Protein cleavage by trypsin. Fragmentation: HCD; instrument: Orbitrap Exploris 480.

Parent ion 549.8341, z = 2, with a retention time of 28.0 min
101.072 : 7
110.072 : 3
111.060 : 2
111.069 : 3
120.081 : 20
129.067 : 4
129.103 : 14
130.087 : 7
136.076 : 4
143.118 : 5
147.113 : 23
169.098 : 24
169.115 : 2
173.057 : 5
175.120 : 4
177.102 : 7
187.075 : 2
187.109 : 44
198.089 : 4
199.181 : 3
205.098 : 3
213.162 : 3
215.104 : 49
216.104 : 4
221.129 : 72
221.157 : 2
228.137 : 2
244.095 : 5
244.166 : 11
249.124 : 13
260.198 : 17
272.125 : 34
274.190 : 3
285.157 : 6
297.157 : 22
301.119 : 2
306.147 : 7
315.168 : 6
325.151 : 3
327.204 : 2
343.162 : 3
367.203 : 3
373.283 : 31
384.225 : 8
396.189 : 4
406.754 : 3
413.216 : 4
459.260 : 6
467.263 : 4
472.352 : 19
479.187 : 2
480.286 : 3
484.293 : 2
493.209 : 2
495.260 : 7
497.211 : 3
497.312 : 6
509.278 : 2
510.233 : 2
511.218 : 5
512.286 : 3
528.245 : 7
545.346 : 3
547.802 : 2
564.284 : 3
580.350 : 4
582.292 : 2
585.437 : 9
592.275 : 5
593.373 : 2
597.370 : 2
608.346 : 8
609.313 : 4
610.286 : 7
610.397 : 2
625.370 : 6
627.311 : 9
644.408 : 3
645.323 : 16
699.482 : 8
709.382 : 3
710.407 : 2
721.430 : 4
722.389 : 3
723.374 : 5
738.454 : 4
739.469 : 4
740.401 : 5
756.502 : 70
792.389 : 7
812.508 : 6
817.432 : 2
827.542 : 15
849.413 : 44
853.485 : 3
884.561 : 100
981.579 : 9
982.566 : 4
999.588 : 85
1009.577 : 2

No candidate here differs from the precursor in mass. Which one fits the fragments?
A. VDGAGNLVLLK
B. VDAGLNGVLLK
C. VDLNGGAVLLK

A, sequence VDGAGNLVLLK. How many b and y ions does each candidate match? 14 for A, 10 for B and 8 for C.

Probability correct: 99%
Fragment annotation: 101.072 [internal GA-CO]; 129.067 [internal GA]; 129.103 [y1-H2O]; 130.087 [y1-NH3]; 147.113 [y1]; 173.057 [internal DG]; 187.109 [a2]; 213.162 [internal LV]; 215.104 [b2]; 228.137 [internal NL]; 244.095 [internal DGA]; 260.198 [y2]; 272.125 [b3]; 285.157 [internal GNL]; 315.168 [a4]; 325.151 [b4-H2O]; 327.204 [internal NLV]; 343.162 [b4]; 373.283 [y3]; 384.225 [internal GNLV]; 472.352 [y4]; 585.437 [y5]; 610.286 [b7-NH3]; 627.311 [b7]; 699.482 [y6]; 739.469 [y7-NH3]; 756.502 [y7]; 827.542 [y8]; 884.561 [y9]; 981.579 [y10-H2O]; 982.566 [y10-NH3]; 999.588 [y10]